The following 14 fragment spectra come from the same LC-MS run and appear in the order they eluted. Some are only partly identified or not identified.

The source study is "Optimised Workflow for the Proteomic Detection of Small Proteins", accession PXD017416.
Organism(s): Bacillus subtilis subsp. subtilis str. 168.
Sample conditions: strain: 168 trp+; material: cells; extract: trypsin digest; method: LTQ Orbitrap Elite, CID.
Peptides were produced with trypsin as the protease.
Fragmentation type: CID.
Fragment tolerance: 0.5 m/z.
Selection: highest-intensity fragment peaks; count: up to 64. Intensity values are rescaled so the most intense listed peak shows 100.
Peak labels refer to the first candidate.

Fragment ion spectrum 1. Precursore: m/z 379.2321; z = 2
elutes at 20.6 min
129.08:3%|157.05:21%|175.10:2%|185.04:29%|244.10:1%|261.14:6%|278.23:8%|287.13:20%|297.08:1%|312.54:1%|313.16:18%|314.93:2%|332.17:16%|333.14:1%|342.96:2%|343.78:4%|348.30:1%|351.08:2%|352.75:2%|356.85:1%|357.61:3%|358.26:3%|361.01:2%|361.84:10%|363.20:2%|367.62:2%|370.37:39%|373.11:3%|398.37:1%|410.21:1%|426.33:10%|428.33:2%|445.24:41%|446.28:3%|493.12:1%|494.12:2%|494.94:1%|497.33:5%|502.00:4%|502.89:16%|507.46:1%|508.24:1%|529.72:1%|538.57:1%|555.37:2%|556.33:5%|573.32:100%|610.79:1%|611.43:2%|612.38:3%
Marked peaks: y1-H2O 129.08; a2 157.05; b2 185.04; y2 261.14; y5++ 287.13; b3 313.16; y3 332.17; y6++ 343.78; p-H2O++ 370.37; b4 426.33; y4 445.24; y4 13C 446.28; b5 497.33; y5-NH3 556.33; y5 573.32
Top candidate: ALQIANK, 0.99
Chemical formula: C33H60N10O10
Calculated mass: 756.4494 Da
Explained intensity: 78%
Backbone bonds with an ion: 5 of 6
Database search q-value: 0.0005
Protein's organism: Bacillus subtilis

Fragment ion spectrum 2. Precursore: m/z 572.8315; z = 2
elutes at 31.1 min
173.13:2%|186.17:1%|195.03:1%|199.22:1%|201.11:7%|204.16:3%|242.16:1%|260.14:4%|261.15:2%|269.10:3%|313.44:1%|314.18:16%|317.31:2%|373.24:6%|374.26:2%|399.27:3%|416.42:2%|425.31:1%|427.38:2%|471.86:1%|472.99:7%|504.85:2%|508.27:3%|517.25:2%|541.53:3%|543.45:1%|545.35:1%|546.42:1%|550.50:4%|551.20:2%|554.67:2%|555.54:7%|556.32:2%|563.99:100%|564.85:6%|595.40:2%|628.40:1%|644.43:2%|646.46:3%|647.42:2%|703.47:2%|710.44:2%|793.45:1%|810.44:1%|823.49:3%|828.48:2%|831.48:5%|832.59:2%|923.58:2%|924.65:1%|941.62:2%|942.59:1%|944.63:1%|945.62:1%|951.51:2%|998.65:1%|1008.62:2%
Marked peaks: a2 173.13; b2 201.11; y2 204.16; b3 314.18; y4-NH3 399.27; y8++ 472.99; y9++ 508.27; p-H2O++ 563.99; y6 703.47; y7 831.48; y7 13C 832.59; b8-H2O 923.58; b8-H2O 13C 924.65; b8 941.62; b8 13C 942.59
Top candidate: EAIKE[Carbamidomethyl]TVIGK, 0.50; or EAIK[Carbamidomethyl]ETVIGK, 0.25
The doubt is over which residue is modified.

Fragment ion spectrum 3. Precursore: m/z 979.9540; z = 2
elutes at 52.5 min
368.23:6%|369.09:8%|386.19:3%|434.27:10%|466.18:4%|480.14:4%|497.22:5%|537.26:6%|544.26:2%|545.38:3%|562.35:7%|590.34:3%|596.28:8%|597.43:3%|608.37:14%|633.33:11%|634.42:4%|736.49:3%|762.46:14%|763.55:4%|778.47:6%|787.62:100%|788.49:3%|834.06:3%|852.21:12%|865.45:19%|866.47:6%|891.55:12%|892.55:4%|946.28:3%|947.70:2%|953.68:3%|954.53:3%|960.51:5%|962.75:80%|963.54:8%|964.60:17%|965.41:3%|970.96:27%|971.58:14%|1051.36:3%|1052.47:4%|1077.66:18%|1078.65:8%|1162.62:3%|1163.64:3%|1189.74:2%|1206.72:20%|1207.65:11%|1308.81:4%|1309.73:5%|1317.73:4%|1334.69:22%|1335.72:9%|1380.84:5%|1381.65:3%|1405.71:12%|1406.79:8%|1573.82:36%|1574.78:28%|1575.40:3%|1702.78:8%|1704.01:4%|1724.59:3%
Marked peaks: none
Top candidate: not identified

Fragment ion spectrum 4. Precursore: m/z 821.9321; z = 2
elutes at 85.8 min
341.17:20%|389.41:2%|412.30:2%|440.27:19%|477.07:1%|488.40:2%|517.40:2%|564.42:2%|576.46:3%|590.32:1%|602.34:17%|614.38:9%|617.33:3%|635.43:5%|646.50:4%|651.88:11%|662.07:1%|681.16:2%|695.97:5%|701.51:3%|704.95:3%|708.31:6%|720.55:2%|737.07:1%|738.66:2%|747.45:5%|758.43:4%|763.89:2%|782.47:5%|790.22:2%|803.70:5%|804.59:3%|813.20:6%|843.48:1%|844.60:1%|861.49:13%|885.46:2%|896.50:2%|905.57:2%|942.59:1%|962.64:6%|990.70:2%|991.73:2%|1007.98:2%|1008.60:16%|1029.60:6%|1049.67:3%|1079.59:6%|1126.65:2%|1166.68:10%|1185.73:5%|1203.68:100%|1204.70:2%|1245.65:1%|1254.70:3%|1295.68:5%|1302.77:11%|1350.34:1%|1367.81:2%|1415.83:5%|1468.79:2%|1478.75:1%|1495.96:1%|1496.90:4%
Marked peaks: b3 341.17; b4 440.27; b6-H2O 576.46; y12++ 602.34; y5 614.38; y13++ 651.88; y6 701.51; b8-H2O 720.55; y7 758.43; p-H2O++ 813.20; y8 905.57; b10 942.59; y9 962.64; b11 1029.60; y10 1049.67; b12 1126.65; y12-H2O 1185.73; y12 1203.68; y12 13C 1204.70; y13 1302.77; y14 1415.83
Top candidate: [Carbamidomethyl]-VAIVPGSGFGSPENVR, 0.75

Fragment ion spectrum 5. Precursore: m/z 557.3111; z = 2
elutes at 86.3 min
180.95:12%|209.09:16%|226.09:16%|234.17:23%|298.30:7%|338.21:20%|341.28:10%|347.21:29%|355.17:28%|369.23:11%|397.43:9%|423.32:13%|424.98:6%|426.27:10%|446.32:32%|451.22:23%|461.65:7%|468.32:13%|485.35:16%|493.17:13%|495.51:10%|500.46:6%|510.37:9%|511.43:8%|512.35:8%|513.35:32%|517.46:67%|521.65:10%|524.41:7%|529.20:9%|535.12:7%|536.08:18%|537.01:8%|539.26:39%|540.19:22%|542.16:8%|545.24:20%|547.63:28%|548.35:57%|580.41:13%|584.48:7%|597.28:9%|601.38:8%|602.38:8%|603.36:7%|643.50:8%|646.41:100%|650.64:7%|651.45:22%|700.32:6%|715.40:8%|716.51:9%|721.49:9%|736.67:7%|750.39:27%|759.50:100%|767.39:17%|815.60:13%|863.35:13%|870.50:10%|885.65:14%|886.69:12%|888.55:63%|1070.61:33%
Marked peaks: b2-NH3 209.09; b2 226.09; y2 234.17; b3-NH3 338.21; y3 347.21; b3 355.17; y4 446.32; b4-NH3 451.22; b4 468.32; y5-NH3 500.46; y5 517.46; p-H2O++ 548.35; b5 597.28; y6 646.41; b7-NH3 750.39; y7 759.50; b7 767.39; y8-H2O 870.50; y8 888.55
Top candidate: [Delta:H(2)C(2)]-QAELEAVISK, 0.50

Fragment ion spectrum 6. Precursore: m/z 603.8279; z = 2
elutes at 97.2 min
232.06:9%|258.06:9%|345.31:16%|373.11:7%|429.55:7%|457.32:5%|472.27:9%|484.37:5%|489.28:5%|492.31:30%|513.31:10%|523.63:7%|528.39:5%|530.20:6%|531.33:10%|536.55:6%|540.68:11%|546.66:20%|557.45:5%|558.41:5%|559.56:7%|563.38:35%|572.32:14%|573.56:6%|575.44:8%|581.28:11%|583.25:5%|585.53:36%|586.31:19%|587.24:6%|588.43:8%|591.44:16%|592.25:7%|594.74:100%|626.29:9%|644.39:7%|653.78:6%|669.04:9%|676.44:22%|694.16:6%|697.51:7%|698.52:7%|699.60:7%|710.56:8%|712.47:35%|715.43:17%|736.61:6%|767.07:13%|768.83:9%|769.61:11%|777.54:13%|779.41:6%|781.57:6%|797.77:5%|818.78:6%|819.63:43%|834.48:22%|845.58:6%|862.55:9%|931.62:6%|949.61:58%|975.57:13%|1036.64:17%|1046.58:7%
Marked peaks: y2 232.06; b2 258.06; y3 345.31; b3 373.11; y4 492.31; b5-H2O 513.31; b5 531.33; y5 563.38; p-H2O++ 594.74; b6-H2O 626.29; b6 644.39; y6 676.44; b7-H2O 697.51; b7 715.43; y7 777.54; y8 834.48; b8 862.55; y9-H2O 931.62; y9 949.61; b9 975.57; y10 1036.64
Top candidate: [Carbamidomethyl]-LSDGTLAFIGR, 0.75

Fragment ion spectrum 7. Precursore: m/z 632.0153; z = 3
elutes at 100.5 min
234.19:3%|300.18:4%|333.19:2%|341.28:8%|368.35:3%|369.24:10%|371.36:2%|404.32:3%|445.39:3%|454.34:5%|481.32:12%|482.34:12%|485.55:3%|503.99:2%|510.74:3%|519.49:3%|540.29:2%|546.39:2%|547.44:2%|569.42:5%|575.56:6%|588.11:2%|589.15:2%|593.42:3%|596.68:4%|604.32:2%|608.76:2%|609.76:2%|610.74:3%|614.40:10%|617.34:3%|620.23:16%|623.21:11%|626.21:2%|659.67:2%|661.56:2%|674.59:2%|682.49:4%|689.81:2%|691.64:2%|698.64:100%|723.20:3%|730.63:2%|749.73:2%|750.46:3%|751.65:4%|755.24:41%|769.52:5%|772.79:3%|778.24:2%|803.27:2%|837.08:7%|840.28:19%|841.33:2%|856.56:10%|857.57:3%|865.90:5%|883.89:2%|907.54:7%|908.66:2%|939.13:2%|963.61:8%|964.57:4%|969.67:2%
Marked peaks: b4-H2O 368.35; b4-NH3 369.24; b5-H2O 481.32; y8++ 485.55; y4 569.42; y10++ 593.42; y5 682.49; y12++ 698.64; y13++ 755.24; y6 769.52; y15++ 840.28; y7 856.56; y7 13C 857.57; b9-H2O 907.54; b9-H2O 13C 908.66; y8 969.67
Top candidate: QSGIIPISELSSLH[Carbamidomethyl]VEK, 0.40; or QSGIIPISELSSLHVE[Carbamidomethyl]K, 0.35
The doubt is over which residue is modified.

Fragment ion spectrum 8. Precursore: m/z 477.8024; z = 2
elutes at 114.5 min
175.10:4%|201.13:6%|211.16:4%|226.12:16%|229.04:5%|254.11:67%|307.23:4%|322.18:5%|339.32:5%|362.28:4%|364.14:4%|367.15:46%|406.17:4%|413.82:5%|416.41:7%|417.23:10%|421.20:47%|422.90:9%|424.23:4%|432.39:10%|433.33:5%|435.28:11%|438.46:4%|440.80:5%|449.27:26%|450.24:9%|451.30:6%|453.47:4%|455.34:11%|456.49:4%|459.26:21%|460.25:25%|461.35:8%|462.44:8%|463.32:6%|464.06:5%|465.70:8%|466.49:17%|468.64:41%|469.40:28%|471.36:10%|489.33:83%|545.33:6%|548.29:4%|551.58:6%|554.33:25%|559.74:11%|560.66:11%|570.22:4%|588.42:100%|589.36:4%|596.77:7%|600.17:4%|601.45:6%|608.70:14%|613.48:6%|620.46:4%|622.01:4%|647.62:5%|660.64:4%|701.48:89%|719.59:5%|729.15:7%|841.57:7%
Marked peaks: none
Top candidate: unidentified

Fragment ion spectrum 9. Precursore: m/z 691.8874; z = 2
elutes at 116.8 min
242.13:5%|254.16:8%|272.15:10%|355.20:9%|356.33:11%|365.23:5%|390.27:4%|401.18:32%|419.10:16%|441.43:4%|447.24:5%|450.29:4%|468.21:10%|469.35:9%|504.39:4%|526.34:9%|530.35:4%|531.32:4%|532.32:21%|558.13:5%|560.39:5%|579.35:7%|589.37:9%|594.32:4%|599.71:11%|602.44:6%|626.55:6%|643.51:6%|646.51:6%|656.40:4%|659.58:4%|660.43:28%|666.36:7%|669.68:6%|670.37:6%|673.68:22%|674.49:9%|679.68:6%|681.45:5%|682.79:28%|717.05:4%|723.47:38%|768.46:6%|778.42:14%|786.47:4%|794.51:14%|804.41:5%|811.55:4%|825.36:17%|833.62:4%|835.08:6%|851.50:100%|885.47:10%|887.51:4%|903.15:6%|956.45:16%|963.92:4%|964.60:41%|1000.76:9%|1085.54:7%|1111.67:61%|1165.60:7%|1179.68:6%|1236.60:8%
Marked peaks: b2-H2O 254.16; b2 272.15; y3 365.23; b3-H2O 401.18; b3 419.10; a4 504.39; b4 532.32; y5 579.35; b5 589.37; b6 660.43; y6 666.36; p-H2O++ 682.79; y7 723.47; b8-H2O 786.47; y8 794.51; b8 804.41; y9 851.50; b9-H2O 887.51; y10 964.60; y11 1111.67; b11 1165.60; b12 1236.60
Top candidate: [Carbamidomethyl]-ITFIGAGSTIFAK, 0.65

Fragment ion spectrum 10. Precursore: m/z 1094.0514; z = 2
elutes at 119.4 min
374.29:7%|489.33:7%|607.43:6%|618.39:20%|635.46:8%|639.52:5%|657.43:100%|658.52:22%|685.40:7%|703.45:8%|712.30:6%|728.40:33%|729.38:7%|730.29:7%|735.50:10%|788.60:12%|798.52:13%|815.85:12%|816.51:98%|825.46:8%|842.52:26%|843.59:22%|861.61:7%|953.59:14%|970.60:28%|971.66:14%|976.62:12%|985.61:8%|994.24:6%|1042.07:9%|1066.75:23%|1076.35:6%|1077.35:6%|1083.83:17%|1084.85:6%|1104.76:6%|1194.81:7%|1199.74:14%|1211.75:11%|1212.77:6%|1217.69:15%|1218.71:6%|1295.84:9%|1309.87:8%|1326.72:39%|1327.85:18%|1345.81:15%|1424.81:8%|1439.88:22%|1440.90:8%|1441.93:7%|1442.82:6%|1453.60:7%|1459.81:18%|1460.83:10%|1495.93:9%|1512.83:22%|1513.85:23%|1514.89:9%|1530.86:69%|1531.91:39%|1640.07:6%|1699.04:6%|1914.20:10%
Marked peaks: y3 374.29; y4 489.33; a6 607.43; b6 635.46; y6-H2O 639.52; y6 657.43; y6 13C 658.52; y7 728.40; y7 13C 729.38; y8-NH3 825.46; y8 842.52; b8 861.61; y9-NH3 953.59; y9 970.60; y9 13C 971.66; b9 976.62; y18++ 994.24; y10 1083.83; y10 13C 1084.85; b10 1104.76; y11-NH3 1194.81; b11-H2O 1199.74; y11 1211.75; y11 13C 1212.77; b11 1217.69; b11 13C 1218.71; y12 1326.72; y12 13C 1327.85; b12 1345.81; y13 1439.88; y13 13C 1440.90; b13 1459.81; b13 13C 1460.83; b14-H2O 1512.83; b14-NH3 1513.85; b14-NH3 13C 1514.89; b14 1530.86; b14 13C 1531.91; y15 1640.07; b16 1699.04
Top candidate: TVMTDSLLDQLQNAPADVQK, 0.99
Chemical formula: C92H155N25O34S
Calculated mass: 2186.0889 Da
Explained intensity: 68%
Backbone bonds with an ion: 13 of 19
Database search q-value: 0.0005
Protein's organism: Bacillus subtilis

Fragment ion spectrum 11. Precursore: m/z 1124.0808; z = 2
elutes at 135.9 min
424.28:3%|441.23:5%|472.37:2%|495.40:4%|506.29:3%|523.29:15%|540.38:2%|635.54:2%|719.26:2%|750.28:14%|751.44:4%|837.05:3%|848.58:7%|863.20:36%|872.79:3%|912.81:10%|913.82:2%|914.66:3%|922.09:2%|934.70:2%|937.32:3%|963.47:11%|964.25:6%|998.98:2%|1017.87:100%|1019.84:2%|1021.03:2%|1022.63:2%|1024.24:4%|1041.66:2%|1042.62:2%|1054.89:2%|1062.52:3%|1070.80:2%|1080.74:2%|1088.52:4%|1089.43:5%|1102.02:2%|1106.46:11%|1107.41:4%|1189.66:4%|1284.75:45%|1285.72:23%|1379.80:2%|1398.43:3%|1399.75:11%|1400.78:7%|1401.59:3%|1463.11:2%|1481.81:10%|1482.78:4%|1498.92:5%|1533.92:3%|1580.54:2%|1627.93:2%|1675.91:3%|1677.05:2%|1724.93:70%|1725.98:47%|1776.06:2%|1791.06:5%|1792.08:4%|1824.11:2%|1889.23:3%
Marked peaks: b4 424.28; y4-NH3 441.23; a5 495.40; b5-NH3 506.29; b5 523.29; y13++ 750.28; b8 848.58; y15++ 863.20; y16++ 912.81; b9 963.47; y18++ 1017.87; b10-H2O 1042.62; y11 1284.75; y11 13C 1285.72; y12 1399.75; y12 13C 1400.78; y13-NH3 1481.81; y13-NH3 13C 1482.78; y13 1498.92; y14 1627.93; b15 1675.91; b15 13C 1677.05; y15 1724.93; y15 13C 1725.98; y16 1824.11
Top candidate: NVPIVPEVDPPEELFNVDPK, 0.99
Chemical formula: C103H159N23O33
Calculated mass: 2246.1471 Da
Explained intensity: 79%
Backbone bonds with an ion: 8 of 19
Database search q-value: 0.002
Protein's organism: Bacillus subtilis

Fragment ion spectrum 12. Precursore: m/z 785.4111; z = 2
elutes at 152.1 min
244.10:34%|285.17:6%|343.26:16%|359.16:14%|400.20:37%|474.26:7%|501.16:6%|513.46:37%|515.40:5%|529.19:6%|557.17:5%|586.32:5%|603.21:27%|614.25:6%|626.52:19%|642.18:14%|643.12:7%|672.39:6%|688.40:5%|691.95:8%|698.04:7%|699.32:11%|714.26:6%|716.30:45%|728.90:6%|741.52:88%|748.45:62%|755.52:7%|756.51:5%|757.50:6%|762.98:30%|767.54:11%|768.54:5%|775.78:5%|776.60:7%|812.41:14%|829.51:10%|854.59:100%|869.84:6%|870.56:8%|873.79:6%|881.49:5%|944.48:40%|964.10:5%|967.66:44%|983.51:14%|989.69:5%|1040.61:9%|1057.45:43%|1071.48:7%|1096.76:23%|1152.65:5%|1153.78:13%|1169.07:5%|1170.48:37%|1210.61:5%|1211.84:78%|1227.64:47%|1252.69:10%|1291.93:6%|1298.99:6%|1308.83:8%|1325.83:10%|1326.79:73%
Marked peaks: y2 244.10; y3 343.26; b2 359.16; y4 400.20; b3 474.26; y5 513.46; b4 603.21; y6 626.52; a5 688.40; b5-NH3 699.32; b5 716.30; y7 741.52; p-H2O++ 776.60; b6-NH3 812.41; b6 829.51; y8 854.59; b7 944.48; y9 967.66; b8 1057.45; y10 1096.76; b9-H2O 1152.65; b9 1170.48; b10-NH3 1210.61; y11 1211.84; b10 1227.64; b11-H2O 1308.83; b11 1326.79
Top candidate: WD[Carbamidomethyl]DELLDILGVPK, 0.40; or [Carbamidomethyl]-WDDELLDILGVPK, 0.30
The doubt is over which residue is modified.

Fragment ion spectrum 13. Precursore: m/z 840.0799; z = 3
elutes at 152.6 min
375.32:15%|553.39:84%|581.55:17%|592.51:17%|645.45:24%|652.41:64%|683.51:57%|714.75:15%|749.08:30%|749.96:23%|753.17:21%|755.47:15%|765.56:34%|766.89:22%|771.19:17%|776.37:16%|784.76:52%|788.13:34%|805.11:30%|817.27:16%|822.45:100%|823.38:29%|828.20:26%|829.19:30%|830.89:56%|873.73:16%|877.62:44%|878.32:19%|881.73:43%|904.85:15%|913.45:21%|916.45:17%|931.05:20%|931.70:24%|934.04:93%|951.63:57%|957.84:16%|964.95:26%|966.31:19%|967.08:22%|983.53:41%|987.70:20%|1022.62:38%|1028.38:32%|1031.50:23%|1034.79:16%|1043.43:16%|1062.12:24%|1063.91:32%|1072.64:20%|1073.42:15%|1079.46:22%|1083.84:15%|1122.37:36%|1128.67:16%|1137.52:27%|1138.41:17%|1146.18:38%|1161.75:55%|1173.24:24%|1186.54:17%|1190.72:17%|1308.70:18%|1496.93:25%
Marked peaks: b3 375.32; y4 553.39; b10++ 581.55; y5 652.41; b12++ 683.51; b13++ 749.08; y6 765.56; b14++ 784.76; y7 822.45; y7 13C 823.38; b16++ 877.62; y16++ 913.45; b8-H2O 916.45; b17++ 934.04; y8 951.63; b18++ 983.53; y9 1022.62; y19++ 1072.64; b20++ 1122.37; y20++ 1146.18; b10 1161.75; b11 1308.70; b13 1496.93
Top candidate: [Carbamidomethyl]-AVFGC[Carbamidomethyl]TLQQVFGMAEGLVNYTR, 0.70

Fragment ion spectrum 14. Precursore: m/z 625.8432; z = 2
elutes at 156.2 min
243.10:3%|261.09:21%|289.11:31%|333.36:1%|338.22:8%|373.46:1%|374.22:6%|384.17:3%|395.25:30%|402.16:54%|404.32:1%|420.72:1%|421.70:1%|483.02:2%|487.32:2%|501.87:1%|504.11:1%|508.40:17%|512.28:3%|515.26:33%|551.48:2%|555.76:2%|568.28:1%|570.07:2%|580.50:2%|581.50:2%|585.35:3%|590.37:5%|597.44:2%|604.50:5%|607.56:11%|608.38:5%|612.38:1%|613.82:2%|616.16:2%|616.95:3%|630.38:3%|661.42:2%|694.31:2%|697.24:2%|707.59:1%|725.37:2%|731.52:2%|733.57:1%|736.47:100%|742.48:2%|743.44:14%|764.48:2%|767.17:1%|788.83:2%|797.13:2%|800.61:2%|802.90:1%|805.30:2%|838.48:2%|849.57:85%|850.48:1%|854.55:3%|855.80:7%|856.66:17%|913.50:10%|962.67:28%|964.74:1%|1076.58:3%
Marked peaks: a2 261.09; b2 289.11; y2 338.22; a3 374.22; b3-H2O 384.17; y3 395.25; b3 402.16; a4 487.32; y4 508.40; b4 515.26; p-H2O++ 616.95; b5 630.38; b6-H2O 725.37; y6 736.47; b6 743.44; y7 849.57; y7 13C 850.48; b7 856.66; b8 913.50; y8 962.67; b9 1076.58
Top candidate: [Delta:H(2)C(2)]-DFLIDLIGYR, 0.85
Calculated mass: 1249.6707 Da
Explained intensity: 82%
Backbone bonds with an ion: 8 of 9
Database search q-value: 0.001
Protein's organism: Bacillus subtilis